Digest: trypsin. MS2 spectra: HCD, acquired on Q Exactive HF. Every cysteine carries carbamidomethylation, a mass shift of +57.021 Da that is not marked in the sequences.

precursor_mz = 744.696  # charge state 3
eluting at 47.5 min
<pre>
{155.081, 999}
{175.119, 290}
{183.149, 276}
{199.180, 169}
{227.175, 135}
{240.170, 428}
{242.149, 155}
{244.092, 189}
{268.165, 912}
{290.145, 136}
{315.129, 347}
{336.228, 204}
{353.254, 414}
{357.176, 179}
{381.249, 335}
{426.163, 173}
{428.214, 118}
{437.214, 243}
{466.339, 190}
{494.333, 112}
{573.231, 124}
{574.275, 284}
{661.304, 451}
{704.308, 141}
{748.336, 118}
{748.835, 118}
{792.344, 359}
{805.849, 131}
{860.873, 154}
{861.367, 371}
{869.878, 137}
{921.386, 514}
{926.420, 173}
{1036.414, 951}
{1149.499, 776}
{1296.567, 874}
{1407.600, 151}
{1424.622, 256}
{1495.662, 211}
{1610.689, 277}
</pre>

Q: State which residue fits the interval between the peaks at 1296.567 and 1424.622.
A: The residue mass of glutamine (Q) is 128.059, which matches the gap of 128.055.

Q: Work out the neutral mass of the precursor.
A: 2231.066 Da, which is the difference m/z − 1.00728 multiplied by 3.

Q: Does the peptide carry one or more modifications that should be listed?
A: No modification to report.

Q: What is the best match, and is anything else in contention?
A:
#1 GPILLQDAQFLDEMSHFDR - 99%

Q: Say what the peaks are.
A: b2 (155.081), y1 (175.119), int. IL-CO (199.180), int. IL (227.175), a3 (240.170), int. LQ (242.149), int. QD (244.092), b3 (268.165), y2 (290.145), int. QDA (315.129), a4 (353.254), int. LQD (357.176), b4 (381.249), int. LQDA (428.214), y3 (437.214), a5 (466.339), b5 (494.333), y4 (574.275), y5 (661.304), y11-NH3++ (704.308), y12++ (748.336), y12++ iso1 (748.835), y6 (792.344), y13++ (805.849), y14-H2O++ (860.873), y14-NH3++ (861.367), y14++ (869.878), y7 (921.386), y15++ (926.420), y8 (1036.414), y9 (1149.499), y10 (1296.567), y11-NH3 (1407.600), y11 (1424.622), y12 (1495.662), y13 (1610.689)

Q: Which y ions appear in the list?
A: y1, y2, y3, y4, y5, y6, y7, y8, y9, y10, y11, y12, y13, y14 and y15.

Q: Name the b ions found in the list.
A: b2, b3, b4 and b5.